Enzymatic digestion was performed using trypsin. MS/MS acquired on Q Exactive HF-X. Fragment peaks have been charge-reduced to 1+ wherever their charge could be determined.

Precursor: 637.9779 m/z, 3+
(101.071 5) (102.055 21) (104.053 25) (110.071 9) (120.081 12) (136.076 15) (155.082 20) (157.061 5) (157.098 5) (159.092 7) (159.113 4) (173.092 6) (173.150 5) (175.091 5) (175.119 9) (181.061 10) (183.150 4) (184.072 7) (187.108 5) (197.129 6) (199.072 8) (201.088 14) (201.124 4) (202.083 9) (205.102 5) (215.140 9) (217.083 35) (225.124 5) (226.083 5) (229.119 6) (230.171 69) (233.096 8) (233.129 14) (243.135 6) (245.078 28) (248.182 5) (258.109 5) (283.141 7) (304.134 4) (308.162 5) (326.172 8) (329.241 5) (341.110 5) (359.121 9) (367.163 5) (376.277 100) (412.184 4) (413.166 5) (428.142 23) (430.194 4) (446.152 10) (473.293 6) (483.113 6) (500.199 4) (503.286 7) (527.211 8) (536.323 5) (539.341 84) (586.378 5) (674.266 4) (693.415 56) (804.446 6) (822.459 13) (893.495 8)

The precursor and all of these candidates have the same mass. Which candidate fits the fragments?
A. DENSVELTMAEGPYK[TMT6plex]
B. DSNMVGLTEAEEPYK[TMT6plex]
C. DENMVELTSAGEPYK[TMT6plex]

DENSVELTMAEGPYK[TMT6plex] (A).

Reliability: 0.99
Peak labels: {"376.28": "y1+", "539.34": "y2+", "693.42": "y4+", "822.46": "y5+", "893.50": "y6+", "245.08": "b2+", "359.12": "b3+", "446.15": "b4+", "674.27": "b6+", "804.45": "y5-H2O+", "341.11": "b3-H2O+", "428.14": "b4-H2O+", "527.21": "b5-H2O+", "217.08": "a2+", "155.08": "int GP", "159.11": "int SV-CO", "173.09": "int AE-CO", "184.07": "int NS-H2O", "187.11": "int SV", "197.13": "int LT-H2O", "201.09": "int AE", "201.12": "int VE-CO", "202.08": "int NS", "205.10": "int TM-CO", "215.14": "int LT", "225.12": "int EL-H2O", "229.12": "int VE", "233.10": "int TM", "243.14": "int EL", "258.11": "int AEG", "304.13": "int TMA", "430.19": "int ENSV", "102.06": "immonium E", "104.05": "immonium M", "136.08": "immonium Y", "230.17": "whole tag"}